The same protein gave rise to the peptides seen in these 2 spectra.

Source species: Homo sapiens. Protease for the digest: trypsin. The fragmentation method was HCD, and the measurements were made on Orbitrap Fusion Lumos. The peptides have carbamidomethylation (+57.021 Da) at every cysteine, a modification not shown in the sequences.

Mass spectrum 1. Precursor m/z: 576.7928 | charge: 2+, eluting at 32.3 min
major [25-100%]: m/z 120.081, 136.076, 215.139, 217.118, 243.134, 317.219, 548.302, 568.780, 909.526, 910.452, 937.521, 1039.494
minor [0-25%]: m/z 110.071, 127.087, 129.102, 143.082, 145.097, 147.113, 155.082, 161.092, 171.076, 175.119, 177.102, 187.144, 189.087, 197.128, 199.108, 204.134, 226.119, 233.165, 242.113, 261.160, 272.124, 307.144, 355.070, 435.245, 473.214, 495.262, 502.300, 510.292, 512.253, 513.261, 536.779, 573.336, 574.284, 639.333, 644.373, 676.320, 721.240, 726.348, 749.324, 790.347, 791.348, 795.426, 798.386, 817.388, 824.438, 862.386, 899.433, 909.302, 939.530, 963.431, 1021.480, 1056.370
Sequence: LEDGVETYVK
ID confidence: 99%
Lower-ranked matches: none
Assigned peaks:
  129.102 y(1)-H2O+
  136.076 imm Y
  147.113 y(1)+
  215.139 a(2)+
  243.134 b(2)+
  272.124 DGV internal
  510.292 y(4)+
  639.333 y(5)+
  795.426 y(7)+
  910.452 y(8)+
  1021.480 y(9)-H2O+
  1039.494 y(9)+

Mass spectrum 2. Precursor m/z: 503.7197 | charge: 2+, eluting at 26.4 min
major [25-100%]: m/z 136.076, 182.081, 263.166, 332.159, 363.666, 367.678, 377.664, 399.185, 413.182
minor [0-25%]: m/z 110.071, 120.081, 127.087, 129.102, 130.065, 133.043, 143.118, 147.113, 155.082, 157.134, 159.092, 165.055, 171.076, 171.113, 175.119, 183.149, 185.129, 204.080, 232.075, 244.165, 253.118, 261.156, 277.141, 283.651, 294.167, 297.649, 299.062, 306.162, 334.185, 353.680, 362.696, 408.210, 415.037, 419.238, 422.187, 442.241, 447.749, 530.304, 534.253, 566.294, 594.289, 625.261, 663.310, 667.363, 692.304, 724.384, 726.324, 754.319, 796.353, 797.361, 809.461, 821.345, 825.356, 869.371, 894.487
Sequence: HRNWCAY
ID confidence: 98%
Lower-ranked matches: none
Assigned peaks:
  110.071 imm H
  133.043 imm C(cam)
  136.076 imm Y
  159.092 imm W
  182.081 y(1)+
  253.118 y(2)+
  277.141 b(2)-NH3+
  294.167 b(2)+
  297.649 b(4)++
  377.664 b(5)++
  408.210 b(3)+
  413.182 b(6)++
  566.294 a(4)+
  594.289 b(4)+
  726.324 a(5)+
  754.319 b(5)+
  797.361 a(6)+
  825.356 b(6)+
  869.371 y(6)+

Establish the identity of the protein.
EMILIN-1 (EMILIN1, Q9Y6C2).

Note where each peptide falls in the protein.
HRNWCAY (56-62), LEDGVETYVK (72-81).

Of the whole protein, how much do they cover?
2%, that is 17 of 1016 residues.